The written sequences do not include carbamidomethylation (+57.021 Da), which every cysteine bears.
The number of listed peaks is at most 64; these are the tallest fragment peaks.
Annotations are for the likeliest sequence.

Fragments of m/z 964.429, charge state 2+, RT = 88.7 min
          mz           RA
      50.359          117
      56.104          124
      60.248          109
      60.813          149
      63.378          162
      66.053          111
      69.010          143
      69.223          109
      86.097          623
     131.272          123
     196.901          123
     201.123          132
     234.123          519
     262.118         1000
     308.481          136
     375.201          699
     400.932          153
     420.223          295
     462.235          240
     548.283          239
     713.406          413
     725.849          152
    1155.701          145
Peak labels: imm. L/I = 86.10, LS internal = 201.12, a2 = 234.12, b2 = 262.12, b3 = 375.20, y3 = 420.22, b4 = 462.24, y4 = 548.28
Proposed sequence: NFLSGCSEDVDGVQSWK (prob. 90%)
Molecular formula: C82H122N22O30S
Matched intensity: 62%
Bonds covered: 5 of 16
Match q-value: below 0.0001
Protein's organism: Cryptococcus neoformans
Neutral mass: 1926.843 Da

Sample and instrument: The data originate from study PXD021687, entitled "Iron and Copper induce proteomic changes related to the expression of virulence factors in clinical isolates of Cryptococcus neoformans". Derived from Cryptococcus neoformans VNI. Sample details: strain: clinical isolate 2807 (VNI); material: cytoplasmic protein extract of yeast cells; medium: minimal medium. Peptides were produced with trypsin as the protease. The mass spectrometer used for acquisition was Q Exactive HF.